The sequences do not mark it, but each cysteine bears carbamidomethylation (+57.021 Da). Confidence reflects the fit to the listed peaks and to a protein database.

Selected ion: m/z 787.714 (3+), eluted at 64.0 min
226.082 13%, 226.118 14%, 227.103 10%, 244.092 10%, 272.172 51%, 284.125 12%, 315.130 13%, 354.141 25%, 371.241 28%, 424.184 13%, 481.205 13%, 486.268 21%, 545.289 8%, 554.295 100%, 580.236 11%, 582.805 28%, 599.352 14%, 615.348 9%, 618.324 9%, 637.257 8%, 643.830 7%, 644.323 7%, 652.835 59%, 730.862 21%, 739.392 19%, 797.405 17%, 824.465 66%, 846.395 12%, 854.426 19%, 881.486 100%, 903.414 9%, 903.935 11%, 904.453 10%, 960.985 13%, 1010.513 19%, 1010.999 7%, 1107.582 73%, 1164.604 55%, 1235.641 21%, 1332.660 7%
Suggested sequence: GSVVNVNPTNTRPQS(ph)DTPEIR
Match probability: 65%
Competing matches: GSVVNVNPTNTRPQSDT(ph)PEIR 15%; something else 20%
Too few site-determining ions to place the modification firmly.
Measured neutral mass: 2360.120 Da
Marked peaks (best match): 615.348 -> y5, 846.395 -> y14^2+, 903.414 -> y15^2+, 797.405 -> y14-H3PO4^2+, 854.426 -> y15-H3PO4^2+, 960.985 -> y17-H3PO4^2+, 1010.513 -> y18-H3PO4^2+, 226.118 -> b3-H2O

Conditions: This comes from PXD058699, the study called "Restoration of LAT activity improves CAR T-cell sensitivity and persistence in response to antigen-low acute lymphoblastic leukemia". Taxonomy: Homo sapiens. Sample conditions: strain: Jurkat (CD22BBz CAR clone) co-incubated with NALM6; material: cells; time: 15 min co-incubation; extract: phosphopeptides (TiO2 and Fe-NTA enrichment); fraction: high pH fraction 11. The digestion used trypsin. Spectra were acquired by HCD fragmentation; the instrument was Q Exactive HF-X.